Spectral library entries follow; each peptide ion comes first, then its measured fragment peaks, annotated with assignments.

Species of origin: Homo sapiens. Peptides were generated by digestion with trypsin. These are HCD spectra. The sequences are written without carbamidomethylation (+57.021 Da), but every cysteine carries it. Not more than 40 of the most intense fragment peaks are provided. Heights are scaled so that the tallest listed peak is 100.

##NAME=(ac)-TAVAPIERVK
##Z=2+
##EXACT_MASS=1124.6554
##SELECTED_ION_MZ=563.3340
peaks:
  peak 108.71 3
  peak 116.07 12 = a1+
  peak 125.07 6
  peak 128.98 3
  peak 129.10 7 = y1-H2O+
  peak 136.08 4
  peak 141.10 3 = internal-AP-CO
  peak 147.11 9 = y1+
  peak 149.35 3
  peak 153.06 5
  peak 158.22 3
  peak 160.32 3
  peak 169.10 22 = internal-AP
  peak 171.11 5 = internal-AV
  peak 187.11 17 = a2+
  peak 190.17 2
  peak 197.09 54 = b2-H2O+
  peak 199.15 3
  peak 215.10 40 = b2+
  peak 224.70 3
  peak 249.12 3
  peak 268.17 3 = internal-VAP
  peak 296.16 29 = b3-H2O+
  peak 314.17 13 = b3+
  peak 353.48 3
  peak 367.20 6 = b4-H2O+
  peak 400.65 3
  peak 402.29 3
  peak 414.23 3
  peak 448.01 3
  peak 455.96 3
  peak 644.42 7
  peak 741.35 5
  peak 741.46 100 = y6+
  peak 812.50 65 = y7+
  peak 847.40 3
  peak 887.57 3
  peak 903.12 3
  peak 911.42 6
  peak 911.57 60 = y8+
P(correct): 99%